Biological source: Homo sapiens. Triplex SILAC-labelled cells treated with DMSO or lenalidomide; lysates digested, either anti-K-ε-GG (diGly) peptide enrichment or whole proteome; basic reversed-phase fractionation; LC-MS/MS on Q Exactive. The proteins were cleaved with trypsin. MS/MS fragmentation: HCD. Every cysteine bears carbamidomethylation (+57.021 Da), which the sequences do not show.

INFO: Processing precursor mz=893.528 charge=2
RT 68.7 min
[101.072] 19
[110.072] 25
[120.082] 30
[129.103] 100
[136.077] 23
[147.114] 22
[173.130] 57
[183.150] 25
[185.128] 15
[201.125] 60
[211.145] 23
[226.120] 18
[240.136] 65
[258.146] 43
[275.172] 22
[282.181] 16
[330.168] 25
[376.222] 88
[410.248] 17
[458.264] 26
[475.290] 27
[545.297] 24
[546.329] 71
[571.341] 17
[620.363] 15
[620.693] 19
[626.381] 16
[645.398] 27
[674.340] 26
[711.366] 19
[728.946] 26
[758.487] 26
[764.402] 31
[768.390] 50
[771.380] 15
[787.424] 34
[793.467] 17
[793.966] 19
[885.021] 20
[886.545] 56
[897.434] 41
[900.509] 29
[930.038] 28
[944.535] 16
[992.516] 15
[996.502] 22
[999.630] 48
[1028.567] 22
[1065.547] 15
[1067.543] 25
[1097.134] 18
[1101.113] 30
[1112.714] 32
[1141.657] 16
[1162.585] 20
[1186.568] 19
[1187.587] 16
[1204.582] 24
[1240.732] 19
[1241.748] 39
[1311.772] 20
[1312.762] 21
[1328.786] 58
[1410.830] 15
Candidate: SLEKSELIQLVAVTQK [0.99]
Elemental formula: C79H140N20O26
Calculated mass: 1785.0248 Da
Cleavages seen: 14 of 15
Neutral mass: 1785.041 Da
Fragment ions: immonium Q = 101.072; y1-H2O = 129.103; y1 = 147.114; a2 = 173.130; b2 = 201.125; y2-NH3 = 258.146; y2 = 275.172; b3 = 330.168; y3 = 376.222; b4 = 458.264; y4 = 475.290; b5 = 545.297; y5 = 546.329; y6 = 645.398; b6 = 674.340; y13 2+ = 728.946; y7 = 758.487; b7 = 787.424; y14 2+ = 793.467; y14 2+ iso1 = 793.966; precursor-NH3 2+ = 885.021; y8 = 886.545; b8 = 900.509; y9 = 999.630; b9 = 1028.567; y10 = 1112.714; b10 = 1141.657; b11 = 1240.732; y11 = 1241.748; b12 = 1311.772; y12 = 1328.786; b13 = 1410.830